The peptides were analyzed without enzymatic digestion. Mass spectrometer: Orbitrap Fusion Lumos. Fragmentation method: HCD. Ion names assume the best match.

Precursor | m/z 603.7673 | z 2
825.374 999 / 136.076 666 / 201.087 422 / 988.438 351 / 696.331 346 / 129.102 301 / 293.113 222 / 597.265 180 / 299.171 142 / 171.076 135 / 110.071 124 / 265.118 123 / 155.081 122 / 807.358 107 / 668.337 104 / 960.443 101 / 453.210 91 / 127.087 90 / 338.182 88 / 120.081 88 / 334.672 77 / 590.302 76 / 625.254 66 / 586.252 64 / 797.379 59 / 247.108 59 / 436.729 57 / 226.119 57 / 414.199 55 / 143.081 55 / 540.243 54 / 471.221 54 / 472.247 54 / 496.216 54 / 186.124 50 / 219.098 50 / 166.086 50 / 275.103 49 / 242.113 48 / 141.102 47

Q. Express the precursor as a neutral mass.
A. By the relation M = (m/z − 1.00728) × 2, M is 1205.520 Da.

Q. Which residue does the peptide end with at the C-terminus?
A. Alanine (A)

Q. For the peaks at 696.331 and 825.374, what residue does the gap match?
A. The distance between the peaks is 129.043, which fits the residue mass of glutamate (E), 129.043.

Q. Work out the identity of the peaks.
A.
| m/z | ion |
|---|---|
| 219.10 | y2 |
| 338.18 | b3 |
| 453.21 | b4 |
| 540.24 | b5 |
| 597.27 | b6 |
| 696.33 | b7 |
| 825.37 | b8 |
| 988.44 | b9 |
| 201.09 | y2-H2O |
| 807.36 | b8-H2O |
| 668.34 | a7 |
| 797.38 | a8 |
| 960.44 | a9 |
| 265.12 | EY-CO internal |
| 275.10 | EY-H2O internal |
| 293.11 | EY internal |
| 110.07 | imm. H |
| 136.08 | imm. Y |

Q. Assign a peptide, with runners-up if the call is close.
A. SLHDSGVEYEA - 99%